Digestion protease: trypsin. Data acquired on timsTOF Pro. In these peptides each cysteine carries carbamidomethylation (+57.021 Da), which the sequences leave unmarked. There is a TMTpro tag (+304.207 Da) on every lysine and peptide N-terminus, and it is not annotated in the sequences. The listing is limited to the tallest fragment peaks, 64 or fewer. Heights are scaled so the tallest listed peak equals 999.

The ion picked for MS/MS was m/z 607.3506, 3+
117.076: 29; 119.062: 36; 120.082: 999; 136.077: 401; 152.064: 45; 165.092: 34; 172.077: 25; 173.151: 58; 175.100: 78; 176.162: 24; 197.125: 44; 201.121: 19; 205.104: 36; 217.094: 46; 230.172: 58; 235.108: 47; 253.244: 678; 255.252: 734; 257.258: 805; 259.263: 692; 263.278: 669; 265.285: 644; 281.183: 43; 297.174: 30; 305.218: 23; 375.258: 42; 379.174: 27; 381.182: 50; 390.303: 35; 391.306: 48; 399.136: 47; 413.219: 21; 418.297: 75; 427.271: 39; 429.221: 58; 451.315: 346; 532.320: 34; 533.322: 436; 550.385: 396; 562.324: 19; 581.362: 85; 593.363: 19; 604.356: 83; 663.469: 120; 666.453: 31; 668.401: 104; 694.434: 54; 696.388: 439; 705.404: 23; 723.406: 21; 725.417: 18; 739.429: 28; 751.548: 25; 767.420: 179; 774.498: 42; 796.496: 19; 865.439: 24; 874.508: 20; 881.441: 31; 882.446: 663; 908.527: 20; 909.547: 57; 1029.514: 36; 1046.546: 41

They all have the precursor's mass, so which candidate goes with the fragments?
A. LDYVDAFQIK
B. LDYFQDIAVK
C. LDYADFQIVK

C, LDYADFQIVK. Counting the matched b and y ions gives 4 for A, 5 for B and 9 for C.

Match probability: 99%
Assignments:
120.082 immonium F
136.077 immonium Y
235.108 int. YA
390.303 a1
418.297 b1
451.315 y1
533.322 b2
550.385 y2
663.469 y3
696.388 b3
739.429 a4
767.420 b4
774.498 y4-NH3
882.446 b5
1029.514 b6